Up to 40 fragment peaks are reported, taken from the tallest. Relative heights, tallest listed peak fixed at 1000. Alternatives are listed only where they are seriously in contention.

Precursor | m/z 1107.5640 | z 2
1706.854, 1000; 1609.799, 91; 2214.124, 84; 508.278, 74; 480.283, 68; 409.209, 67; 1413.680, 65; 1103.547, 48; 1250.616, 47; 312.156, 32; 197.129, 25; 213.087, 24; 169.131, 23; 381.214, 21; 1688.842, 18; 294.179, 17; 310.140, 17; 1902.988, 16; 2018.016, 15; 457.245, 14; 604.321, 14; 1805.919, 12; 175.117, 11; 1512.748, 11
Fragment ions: 1706.854 is y18, 1609.799 is y17, 2214.124 is precursor, 508.278 is b5, 480.283 is a5, 409.209 is b4, 1413.680 is y15, 1103.547 is y13, 1250.616 is y14, 312.156 is b3, 197.129 is b2, 213.087 is int. PD, 169.131 is a2, 381.214 is a4, 1688.842 is y18-H2O, 310.140 is int. PDP, 1902.988 is y20, 2018.016 is y21, 457.245 is int. PPVY, 1805.919 is y19, 175.117 is y1, 1512.748 is y16
Leading candidate: VPDPVPPVYFGGSSAAAGEVAAR
Confidence: 90%
PTMs: none
Chemical formula: C100H152N26O31
Theoretical neutral mass: 2213.1117 Da
Matched intensity: 98%
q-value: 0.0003
Observed mass: 2213.113 Da

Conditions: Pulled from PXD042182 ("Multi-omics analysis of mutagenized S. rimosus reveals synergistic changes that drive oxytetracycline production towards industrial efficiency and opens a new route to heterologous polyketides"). The specimen is from Streptomyces rimosus subsp. rimosus. Conditions of this sample: material: cells. The peptides come from proteins digested with trypsin. MS used: Q Exactive HF. Processing: isotope clusters collapsed and converted to charge 1; other peaks left as measured.